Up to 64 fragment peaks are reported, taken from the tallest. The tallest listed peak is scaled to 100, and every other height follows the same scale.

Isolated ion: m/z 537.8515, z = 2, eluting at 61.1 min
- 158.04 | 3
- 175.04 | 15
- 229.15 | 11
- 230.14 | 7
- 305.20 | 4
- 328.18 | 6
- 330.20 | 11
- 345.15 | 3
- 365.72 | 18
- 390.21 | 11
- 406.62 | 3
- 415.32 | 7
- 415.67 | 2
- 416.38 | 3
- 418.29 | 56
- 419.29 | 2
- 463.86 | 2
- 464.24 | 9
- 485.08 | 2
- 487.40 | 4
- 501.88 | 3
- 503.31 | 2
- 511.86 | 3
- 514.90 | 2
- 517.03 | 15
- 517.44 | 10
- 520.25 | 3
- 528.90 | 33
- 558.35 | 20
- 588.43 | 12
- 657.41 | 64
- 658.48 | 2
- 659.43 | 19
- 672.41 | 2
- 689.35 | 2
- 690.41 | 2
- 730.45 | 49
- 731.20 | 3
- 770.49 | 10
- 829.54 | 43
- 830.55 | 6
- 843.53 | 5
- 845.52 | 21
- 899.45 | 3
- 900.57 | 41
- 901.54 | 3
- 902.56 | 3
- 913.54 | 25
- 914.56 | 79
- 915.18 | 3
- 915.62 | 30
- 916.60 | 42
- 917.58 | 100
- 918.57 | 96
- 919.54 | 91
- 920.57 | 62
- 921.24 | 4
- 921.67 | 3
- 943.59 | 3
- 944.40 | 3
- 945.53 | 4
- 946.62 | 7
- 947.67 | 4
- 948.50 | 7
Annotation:
175.04  y1 +R
345.15  y3 +VA
487.40  y5 +AA
558.35  y6 +A
657.41  y7 +V
418.29  b1 +[+304.2071]-L
517.44  b2 +V
588.43  b3 +A
659.43  b4 +A
730.45  b5 +A
829.54  b6 +V
900.57  b7 +A
158.04  y1-17
229.15  y2-17
328.18  y3-17
390.21  a1
528.90  precursor-18^2
419.29  b1 M+1
658.48  y7 M+1
830.55  b6 M+1
901.54  b7 M+1
Candidate: [+304.2071]-LVAAAVAR
Assignment confidence: 50%
Lower-ranked matches: [+304.2071]-IVAAAVAR (50%)
Mass alone cannot separate the I and L versions.
Observed mass: 1073.688 Da

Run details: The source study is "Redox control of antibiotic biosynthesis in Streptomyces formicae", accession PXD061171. Organism: Streptomyces formicae. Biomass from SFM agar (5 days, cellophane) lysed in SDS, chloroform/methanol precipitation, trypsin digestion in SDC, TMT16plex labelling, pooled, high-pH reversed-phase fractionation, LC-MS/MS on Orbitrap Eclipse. Recorded for this sample: material: whole-cell biomass; medium: SFM agar; time: 5 days growth. The digest was prepared with trypsin. Data were collected with CID fragmentation on Orbitrap Eclipse. Expect fragment mass errors of up to 0.5 m/z.